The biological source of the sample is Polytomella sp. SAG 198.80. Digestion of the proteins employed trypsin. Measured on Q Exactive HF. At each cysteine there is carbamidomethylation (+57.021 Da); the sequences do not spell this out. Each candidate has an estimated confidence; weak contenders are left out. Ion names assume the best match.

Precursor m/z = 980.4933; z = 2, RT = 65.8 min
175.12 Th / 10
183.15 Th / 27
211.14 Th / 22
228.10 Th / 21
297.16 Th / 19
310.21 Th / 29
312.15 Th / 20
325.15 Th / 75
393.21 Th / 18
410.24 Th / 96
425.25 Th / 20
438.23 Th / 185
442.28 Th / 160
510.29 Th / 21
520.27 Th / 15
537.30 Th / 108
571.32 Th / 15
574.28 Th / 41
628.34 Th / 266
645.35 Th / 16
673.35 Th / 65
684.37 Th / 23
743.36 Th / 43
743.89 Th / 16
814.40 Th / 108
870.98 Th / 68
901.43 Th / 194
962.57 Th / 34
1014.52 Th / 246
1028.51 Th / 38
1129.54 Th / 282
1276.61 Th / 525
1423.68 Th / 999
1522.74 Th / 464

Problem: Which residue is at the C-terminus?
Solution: Residue: arginine (R).

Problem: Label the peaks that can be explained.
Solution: {"175.12": "y1+ +R", "442.28": "y4+ +PLG", "571.32": "y5+ +E", "628.34": "y6+ +G", "743.36": "y7+ +D", "814.40": "y8+ +A", "901.43": "y9+ +S", "1014.52": "y10+ +I", "1129.54": "y11+ +D", "1276.61": "y12+ +F", "1423.68": "y13+ +F", "1522.74": "y14+ +V", "228.10": "b2+ +(+42.01)-AN", "325.15": "b3+ +P", "438.23": "b4+ +I", "537.30": "b5+ +V", "684.37": "b6+ +F", "425.25": "y4-NH3+", "520.27": "b5-NH3+", "297.16": "a3+", "410.24": "a4+", "183.15": "int. PI-CO", "211.14": "int. PI", "310.21": "int. PIV"}

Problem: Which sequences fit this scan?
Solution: (+42.01)-ANPIVFFDISADGEPLGR
Probability correct: 99%
Not ruled out: none found

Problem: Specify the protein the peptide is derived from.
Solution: Peptidyl-prolyl cis-trans isomerase (PPAR00522_LOCUS15291, A0A7S0V5V1, Polytomella parva), residues 2 to 19.

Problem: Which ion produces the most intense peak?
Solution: It is y13+ at m/z 1423.68: the last 13 residues (FFDISADGEPLGR), charge 1+.

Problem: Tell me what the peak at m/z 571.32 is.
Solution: You are looking at y5+ at m/z 571.32, which corresponds to the last 5 residues (EPLGR), charge 1+.

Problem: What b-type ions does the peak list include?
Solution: b2, b3, b4, b5 and b6.